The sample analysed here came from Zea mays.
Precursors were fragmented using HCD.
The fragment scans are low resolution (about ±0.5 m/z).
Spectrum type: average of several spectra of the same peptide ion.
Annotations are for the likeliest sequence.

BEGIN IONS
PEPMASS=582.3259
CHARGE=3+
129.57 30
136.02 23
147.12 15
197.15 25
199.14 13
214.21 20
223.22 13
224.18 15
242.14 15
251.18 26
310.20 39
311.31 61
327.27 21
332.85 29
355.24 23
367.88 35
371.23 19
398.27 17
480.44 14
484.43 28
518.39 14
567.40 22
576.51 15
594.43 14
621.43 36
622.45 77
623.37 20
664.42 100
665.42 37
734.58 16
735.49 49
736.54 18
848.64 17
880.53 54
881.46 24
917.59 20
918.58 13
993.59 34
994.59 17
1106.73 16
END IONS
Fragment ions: y1 (147.12), y2 (310.20), y4 (480.44), y5 (567.40), y6 (664.42), y6²⁺ (332.85), y8 (880.53), y9 (993.59), y10 (1106.73), y11²⁺ (622.45), b2 (242.14), b2-H2O (224.18), b3-H2O (371.23), b4-H2O (484.43), b5-H2O (621.43), b6-H2O (734.58), b6-NH3 (735.49), a2 (214.21), precursor-H2O³⁺ (576.51), immonium Y (136.02), y6 isotope (665.42), b6-NH3 isotope (736.54), y8 isotope (881.46), y9 isotope (994.59)
First choice: QLFIHLLSEPSGIYK (prob. 99%)
PTMs: none; Bond coverage: 10 of 14